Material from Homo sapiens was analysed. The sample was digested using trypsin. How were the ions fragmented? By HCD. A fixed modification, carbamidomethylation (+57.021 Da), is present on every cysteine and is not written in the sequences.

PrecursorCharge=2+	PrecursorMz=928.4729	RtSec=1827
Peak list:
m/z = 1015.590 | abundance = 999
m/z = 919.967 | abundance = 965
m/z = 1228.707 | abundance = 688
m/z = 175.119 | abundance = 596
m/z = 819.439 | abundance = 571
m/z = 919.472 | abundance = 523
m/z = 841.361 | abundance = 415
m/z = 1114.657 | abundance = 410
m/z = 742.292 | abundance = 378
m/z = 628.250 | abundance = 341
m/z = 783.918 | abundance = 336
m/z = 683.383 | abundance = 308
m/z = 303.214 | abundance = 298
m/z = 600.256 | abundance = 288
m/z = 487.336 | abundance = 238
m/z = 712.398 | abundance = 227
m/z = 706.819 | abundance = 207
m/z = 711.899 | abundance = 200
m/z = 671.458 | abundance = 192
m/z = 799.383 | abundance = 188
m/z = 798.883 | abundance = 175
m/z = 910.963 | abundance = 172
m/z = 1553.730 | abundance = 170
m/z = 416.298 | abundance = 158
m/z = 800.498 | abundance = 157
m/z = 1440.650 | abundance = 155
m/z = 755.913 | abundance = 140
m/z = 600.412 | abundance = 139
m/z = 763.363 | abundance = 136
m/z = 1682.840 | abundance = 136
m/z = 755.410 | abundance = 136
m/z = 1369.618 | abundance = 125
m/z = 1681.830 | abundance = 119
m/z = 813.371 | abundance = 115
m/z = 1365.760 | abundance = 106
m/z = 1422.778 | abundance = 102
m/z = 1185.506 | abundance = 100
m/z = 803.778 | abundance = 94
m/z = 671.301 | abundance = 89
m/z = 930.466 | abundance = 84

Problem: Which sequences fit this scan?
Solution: SMAGSGHNVSQEALAIKR (confident)

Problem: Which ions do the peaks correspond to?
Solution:
mz,ion
1015.590,y9
919.967,p-NH3++
1228.707,y11
175.119,y1
819.439,y16++
919.472,p-H2O++
841.361,b9
1114.657,y10
742.292,b8
628.250,b7
783.918,y15++
683.383,y12++
303.214,y2
600.256,a7
487.336,y4
712.398,y13++ 13C
711.899,y13++
671.458,y6
1553.730,b16
416.298,y3
800.498,y7
1440.650,b15
755.913,y14++ 13C
1682.840,b17 13C
755.410,y14++
1369.618,b14
1681.830,b17
813.371,a9
1365.760,y12
1422.778,y13
1185.506,b12

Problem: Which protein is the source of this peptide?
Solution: CMP-N-acetylneuraminate-beta-galactosamide-alpha-2,3-sialyltransferase 4 (ST3GAL4, Q11206), residues 303 to 320.